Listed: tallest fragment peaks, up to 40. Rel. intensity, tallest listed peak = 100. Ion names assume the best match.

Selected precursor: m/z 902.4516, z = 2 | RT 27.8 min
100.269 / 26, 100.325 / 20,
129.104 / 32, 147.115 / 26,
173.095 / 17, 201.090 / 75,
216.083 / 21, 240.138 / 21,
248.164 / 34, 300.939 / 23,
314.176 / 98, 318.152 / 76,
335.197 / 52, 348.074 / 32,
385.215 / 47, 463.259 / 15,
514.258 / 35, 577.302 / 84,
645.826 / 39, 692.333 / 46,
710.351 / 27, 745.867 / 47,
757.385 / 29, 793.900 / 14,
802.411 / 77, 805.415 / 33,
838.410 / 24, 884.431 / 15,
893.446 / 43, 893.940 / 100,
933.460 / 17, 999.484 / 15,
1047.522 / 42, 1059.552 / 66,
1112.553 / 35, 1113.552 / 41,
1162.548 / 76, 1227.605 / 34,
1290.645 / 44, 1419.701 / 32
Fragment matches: {"precursor-NH3^2": 893.940, "b3": 314.176, "y5": 577.302, "y14^2": 802.411, "y10": 1162.548, "b2": 201.090, "y3": 335.197, "y13^2": 745.867, "b4": 385.215, "y6": 692.333, "y11": 1290.645, "precursor-H2O^2": 893.446, "y9": 1047.522, "y11^2": 645.826, "b5": 514.258, "b11": 1227.605, "y2": 248.164, "y7": 805.415, "y1-H2O": 129.104, "y12": 1419.701, "b7": 757.385, "y12^2": 710.351, "y1": 147.115, "a2": 173.095, "y4": 463.259, "b9": 999.484, "y14-NH3^2": 793.900}
First choice: AELAEKDNQLDNQSTK
Chance of being right: 0.99
Precursor mass error: +13.3 ppm
Residues whose order the peaks leave open: A1-E2, N8-Q9

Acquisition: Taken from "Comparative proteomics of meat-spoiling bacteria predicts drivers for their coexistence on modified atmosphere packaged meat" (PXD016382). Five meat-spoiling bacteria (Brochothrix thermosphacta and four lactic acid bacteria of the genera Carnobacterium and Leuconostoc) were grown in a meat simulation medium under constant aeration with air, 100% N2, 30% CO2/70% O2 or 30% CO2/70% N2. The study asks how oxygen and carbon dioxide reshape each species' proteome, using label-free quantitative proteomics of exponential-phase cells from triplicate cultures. Conditions of this sample: material: bacterial cells; medium: meat simulation medium; time: exponential growth phase. Digested with trypsin. Spectra from Q Exactive HF-X, fragmentation method HCD.